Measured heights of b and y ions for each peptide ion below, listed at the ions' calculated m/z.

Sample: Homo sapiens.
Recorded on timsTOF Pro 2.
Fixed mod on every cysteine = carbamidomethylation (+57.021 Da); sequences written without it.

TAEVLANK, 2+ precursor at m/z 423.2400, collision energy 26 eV
261.156	30	y2
332.193	47	y3
445.277	50	y4
544.345	55	y5
673.388	100	y6
744.425	32	y7

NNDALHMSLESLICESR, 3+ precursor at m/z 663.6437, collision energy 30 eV
229.093	9	b2
276.116	23	y4²⁺
332.658	28	y5²⁺
333.154	40	b6²⁺
391.194	11	y3
415.157	5	b4
442.190	28	b8²⁺
498.732	34	b9²⁺
528.241	5	b5
551.224	96	y4
563.253	25	b10²⁺
606.769	23	b11²⁺
663.311	25	b12²⁺
664.308	100	y5
665.300	9	b6
731.345	23	y12²⁺
777.392	18	y6
787.887	6	y13²⁺
796.341	12	b7
823.405	23	y14²⁺
864.390	13	b15²⁺
864.424	5	y7
880.919	23	y15²⁺
883.373	19	b8
937.940	13	y16²⁺
993.467	45	y8
996.457	5	b9
1125.499	5	b10
1193.583	12	y10
1212.531	22	b11
1325.615	10	b12

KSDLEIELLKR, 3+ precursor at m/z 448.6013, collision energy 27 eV
303.214	16	y2
331.161	14	b3
408.211	8	b7²⁺
416.298	21	y3
444.245	18	b4
450.779	46	y7²⁺
507.321	16	y8²⁺
529.382	59	y4
564.835	16	y9²⁺
573.288	42	b5
608.351	15	y10²⁺
658.425	100	y5
686.372	22	b6
771.509	29	y6
815.415	18	b7
900.551	16	y7
1013.635	24	y8

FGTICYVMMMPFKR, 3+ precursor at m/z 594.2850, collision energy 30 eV
205.097	38	b2
274.171	33	y4²⁺
306.145	8	b3
419.229	14	b4
450.282	15	y3
470.732	44	y7²⁺
520.266	7	y8²⁺
547.335	100	y4
579.260	48	b5
601.798	19	y9²⁺
678.376	24	y5
681.813	26	y10²⁺
738.355	52	y11²⁺
742.323	8	b6
809.416	15	y6
817.390	8	y13²⁺
940.457	61	y7
1039.525	24	y8
1202.588	8	y9
1362.619	6	y10

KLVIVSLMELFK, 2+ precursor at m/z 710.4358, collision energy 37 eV
242.186	50	b2
294.181	93	y2
341.255	17	b3
407.265	42	y3
454.339	45	b4
536.308	67	y4
667.348	75	y5
867.464	100	y7
966.533	17	y8
1013.606	45	b9
1079.617	57	y9
1178.685	83	y10
1291.769	68	y11

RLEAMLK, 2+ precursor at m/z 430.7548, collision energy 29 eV
260.197	16	y2
399.235	71	b3
462.274	12	y4
470.272	62	b4
601.313	100	b5
714.397	14	b6

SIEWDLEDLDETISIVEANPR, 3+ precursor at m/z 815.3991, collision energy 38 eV
201.123	20	b2
272.172	11	y2
330.166	16	b3
386.215	36	y3
399.727	13	y7²⁺
457.252	24	y4
516.245	13	b4
550.309	37	y10²⁺
586.294	55	y5
631.272	14	b5
685.363	100	y6
744.356	37	b6
798.447	27	y7
873.399	32	b7
885.479	47	y8
988.426	6	b8
998.563	16	y9
1099.611	39	y10
1101.510	19	b9
1122.537	8	y19²⁺
1343.680	16	y12
1345.579	12	b11
1646.743	7	b14

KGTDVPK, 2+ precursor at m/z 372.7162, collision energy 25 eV
244.166	68	y2
343.234	55	y3
402.198	100	b4
458.261	18	y4
559.309	82	y5
616.330	21	y6

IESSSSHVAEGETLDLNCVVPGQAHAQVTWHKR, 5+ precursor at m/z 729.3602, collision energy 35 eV
243.134	21	b2
303.214	39	y2
330.166	40	b3
440.273	55	y3
513.286	40	y8²⁺
581.815	39	y9²⁺
607.270	11	b12²⁺
617.334	45	y10²⁺
626.352	8	y4
657.794	50	b13²⁺
681.363	36	y11²⁺
709.874	31	y12²⁺
727.400	45	y5
728.321	26	b7
758.400	100	y13²⁺
771.850	28	b15²⁺
807.934	45	y14²⁺
826.468	21	y6
828.392	19	b16²⁺
857.468	45	y15²⁺
898.427	11	b9
937.484	8	y16²⁺
954.527	36	y7
994.505	34	y17²⁺
1025.564	66	y8
1027.469	8	b10
1084.491	34	b11
1141.534	17	b22²⁺
1162.623	20	y9
1165.103	43	y20²⁺
1213.533	17	b12
1233.660	8	y10
1314.581	60	b13
1418.740	8	y12
1542.692	19	b15